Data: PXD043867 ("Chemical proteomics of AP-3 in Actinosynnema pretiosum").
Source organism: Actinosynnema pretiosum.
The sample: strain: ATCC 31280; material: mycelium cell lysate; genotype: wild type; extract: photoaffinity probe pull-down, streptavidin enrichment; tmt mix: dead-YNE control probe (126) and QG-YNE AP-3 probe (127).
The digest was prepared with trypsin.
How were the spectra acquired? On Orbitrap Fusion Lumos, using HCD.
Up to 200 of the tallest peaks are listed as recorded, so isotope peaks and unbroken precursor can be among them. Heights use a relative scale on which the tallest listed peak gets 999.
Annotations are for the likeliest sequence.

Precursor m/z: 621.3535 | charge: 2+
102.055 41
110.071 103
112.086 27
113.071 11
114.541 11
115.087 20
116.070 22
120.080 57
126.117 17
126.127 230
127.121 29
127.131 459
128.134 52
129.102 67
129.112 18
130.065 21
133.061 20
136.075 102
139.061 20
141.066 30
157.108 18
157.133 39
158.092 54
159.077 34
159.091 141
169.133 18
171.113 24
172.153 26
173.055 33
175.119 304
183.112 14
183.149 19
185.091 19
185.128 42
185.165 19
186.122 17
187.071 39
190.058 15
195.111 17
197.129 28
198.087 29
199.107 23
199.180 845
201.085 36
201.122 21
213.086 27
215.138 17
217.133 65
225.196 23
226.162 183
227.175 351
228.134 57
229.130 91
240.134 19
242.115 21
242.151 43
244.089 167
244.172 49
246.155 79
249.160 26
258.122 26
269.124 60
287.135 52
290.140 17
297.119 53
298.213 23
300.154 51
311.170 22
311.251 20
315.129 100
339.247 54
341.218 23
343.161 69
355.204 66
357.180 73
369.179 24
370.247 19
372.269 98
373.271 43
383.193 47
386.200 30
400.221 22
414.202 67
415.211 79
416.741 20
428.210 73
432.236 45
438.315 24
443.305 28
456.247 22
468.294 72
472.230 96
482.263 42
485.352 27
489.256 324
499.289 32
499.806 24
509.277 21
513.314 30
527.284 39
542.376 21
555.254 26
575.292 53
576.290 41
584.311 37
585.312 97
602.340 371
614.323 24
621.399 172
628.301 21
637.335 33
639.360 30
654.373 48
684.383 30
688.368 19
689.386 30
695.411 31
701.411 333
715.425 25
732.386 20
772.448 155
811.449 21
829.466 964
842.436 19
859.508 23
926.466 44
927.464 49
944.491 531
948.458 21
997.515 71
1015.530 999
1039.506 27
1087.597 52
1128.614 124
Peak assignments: immonium R-17 at 112.09; immonium R at 129.11; y1-18 at 157.11; internal LA-28 at 157.13; y1-17 at 158.09; internal AD-28 at 159.08; immonium W at 159.09; internal AV at 171.11; internal DG at 173.06; y1 at 175.12; internal LA at 185.13; internal AD at 187.07; a2 at 199.18; b2 at 227.18; internal GAV at 228.13; y2-17 at 229.13; y2 at 246.16; internal WA at 258.12; b3 at 298.21; internal LAD at 300.15; internal ADGA at 315.13; internal GAVL at 341.22; internal DGAV at 343.16; y3-17 at 415.21; y3 at 432.24; y4-17 at 472.23; y4 at 489.26; y5-17 at 585.31; y5 at 602.34; y6-17 at 684.38; y6 at 701.41; y7 at 772.45; y8 at 829.47; y9-17 at 927.46; y9 at 944.49; y10-18 at 997.52; y10 at 1015.53; y11 at 1128.61
Candidate peptides:
1. LLADGAVLGWAR 0.99
PTMs: none
Theoretical neutral mass: 1240.6928 Da
Backbone bonds with an ion: 11 of 11
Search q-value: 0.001
Precursor neutral mass: 1240.692 Da